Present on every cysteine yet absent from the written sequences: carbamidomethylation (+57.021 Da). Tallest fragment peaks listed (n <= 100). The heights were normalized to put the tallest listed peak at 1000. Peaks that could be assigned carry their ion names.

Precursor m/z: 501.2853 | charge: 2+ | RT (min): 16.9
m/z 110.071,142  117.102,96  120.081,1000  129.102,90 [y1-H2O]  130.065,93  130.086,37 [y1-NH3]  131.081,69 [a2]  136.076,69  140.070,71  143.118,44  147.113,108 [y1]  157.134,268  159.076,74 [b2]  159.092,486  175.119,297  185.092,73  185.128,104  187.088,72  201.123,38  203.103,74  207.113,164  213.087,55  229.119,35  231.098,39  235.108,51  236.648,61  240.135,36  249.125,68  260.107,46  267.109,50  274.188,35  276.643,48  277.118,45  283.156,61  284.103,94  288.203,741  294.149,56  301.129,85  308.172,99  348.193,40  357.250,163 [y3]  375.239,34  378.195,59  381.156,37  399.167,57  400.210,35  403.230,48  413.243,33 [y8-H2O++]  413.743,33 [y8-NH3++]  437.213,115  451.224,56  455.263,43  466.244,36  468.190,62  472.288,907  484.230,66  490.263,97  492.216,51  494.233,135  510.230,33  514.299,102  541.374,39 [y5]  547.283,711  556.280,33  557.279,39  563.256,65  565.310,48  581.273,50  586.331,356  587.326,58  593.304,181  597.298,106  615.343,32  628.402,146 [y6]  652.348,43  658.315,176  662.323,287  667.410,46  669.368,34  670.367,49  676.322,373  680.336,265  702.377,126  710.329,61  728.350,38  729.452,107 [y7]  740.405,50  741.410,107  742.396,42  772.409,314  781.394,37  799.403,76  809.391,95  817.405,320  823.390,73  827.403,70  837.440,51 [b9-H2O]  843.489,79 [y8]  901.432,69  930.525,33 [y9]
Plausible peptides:
- ASNTSALPIK (highly likely, 90%)
Chemical formula: C43H76N12O15
Monoisotopic mass: 1000.5553 Da
Mass error: +0.7 ppm
Backbone bonds with an ion: 7 of 9
Measured neutral mass: 1000.556 Da
Order not fixed by the main ion series: A6-L7, P8-I9

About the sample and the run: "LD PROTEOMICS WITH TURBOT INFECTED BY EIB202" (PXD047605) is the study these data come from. Sample from Scophthalmus maximus. The peptides result from digestion with trypsin. Precursors were fragmented using HCD; instrument: Q Exactive HF.